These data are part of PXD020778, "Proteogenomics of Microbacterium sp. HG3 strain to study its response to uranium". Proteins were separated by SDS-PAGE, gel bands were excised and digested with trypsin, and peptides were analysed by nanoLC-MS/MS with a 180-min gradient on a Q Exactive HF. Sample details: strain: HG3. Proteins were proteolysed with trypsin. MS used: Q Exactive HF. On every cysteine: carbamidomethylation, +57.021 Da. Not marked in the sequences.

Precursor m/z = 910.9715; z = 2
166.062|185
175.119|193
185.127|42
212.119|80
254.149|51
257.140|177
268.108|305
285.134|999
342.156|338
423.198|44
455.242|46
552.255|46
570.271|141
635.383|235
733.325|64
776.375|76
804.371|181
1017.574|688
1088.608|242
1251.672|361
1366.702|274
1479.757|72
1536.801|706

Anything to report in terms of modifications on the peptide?
No reportable modification.

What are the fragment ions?
175.119	y1 +R
635.383	y5
1017.574	y9
1088.608	y10 +A
1251.672	y11 +Y
1366.702	y12 +D
1536.801	y14 +GL
285.134	b2 +FH
342.156	b3 +G
455.242	b4 +L
570.271	b5 +D
733.325	b6 +Y
804.371	b7 +A
552.255	b5-H2O
257.140	a2
776.375	a7
423.198	internal-HGLD

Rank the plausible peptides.
FHGLDYAPVADFSLLR
Probability correct: 0.99

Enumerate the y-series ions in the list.
y1, y5, y9, y10, y11, y12 and y14.

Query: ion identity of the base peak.
m/z 285.134 corresponds to b2, i.e. the first 2 residues (FH), charge 1+.

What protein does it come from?
Purine-nucleoside phosphorylase (deoD, A0ACD4B787, Microbacterium maritypicum), residues 120 to 135.

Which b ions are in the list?
b2, b3, b4, b5, b6 and b7.